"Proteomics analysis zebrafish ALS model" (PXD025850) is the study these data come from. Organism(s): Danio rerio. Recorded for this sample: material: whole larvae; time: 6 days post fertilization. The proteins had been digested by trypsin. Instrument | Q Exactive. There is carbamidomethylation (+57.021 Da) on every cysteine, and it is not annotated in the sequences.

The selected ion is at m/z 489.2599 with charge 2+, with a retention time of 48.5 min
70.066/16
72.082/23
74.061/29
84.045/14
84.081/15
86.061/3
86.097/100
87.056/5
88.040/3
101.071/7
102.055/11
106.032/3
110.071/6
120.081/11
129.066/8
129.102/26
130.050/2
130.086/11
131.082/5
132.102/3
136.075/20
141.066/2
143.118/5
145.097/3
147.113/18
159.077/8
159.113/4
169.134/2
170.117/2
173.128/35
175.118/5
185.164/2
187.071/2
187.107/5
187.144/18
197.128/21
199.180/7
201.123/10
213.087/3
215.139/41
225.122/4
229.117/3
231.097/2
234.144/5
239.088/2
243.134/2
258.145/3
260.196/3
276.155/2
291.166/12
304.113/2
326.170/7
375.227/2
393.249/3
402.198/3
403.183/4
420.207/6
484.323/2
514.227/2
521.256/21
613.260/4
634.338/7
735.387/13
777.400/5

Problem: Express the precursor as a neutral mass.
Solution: Evaluating 2 × (m/z − 1.00728) gives 976.505 Da.

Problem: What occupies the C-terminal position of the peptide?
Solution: That is lysine (K).

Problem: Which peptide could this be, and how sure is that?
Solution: EITLTEGSK
Confidence in the match: confident

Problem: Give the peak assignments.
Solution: 74.061 imm(T); 84.045 imm(E-H2O); 84.081 imm(K-NH3); 86.097 imm(L/I); 102.055 a1; 129.102 y1-H2O; 130.086 y1-NH3; 147.113 y1; 159.077 internal EG-CO; 187.071 internal EG; 213.087 internal TE-H2O; 215.139 a2; 225.122 b2-H2O; 231.097 internal TE; 234.144 y2; 243.134 b2; 291.166 y3; 326.170 b3-H2O; 402.198 y4-H2O; 403.183 y4-NH3; 420.207 y4; 521.256 y5; 634.338 y6; 735.387 y7

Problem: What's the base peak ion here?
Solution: What appears at m/z 86.097 is imm(L/I), namely the immonium ion of leucine or isoleucine.

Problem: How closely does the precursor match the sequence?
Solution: Referenced to the computed m/z of 489.2611, the error is -2.5 ppm.

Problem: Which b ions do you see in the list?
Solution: b2.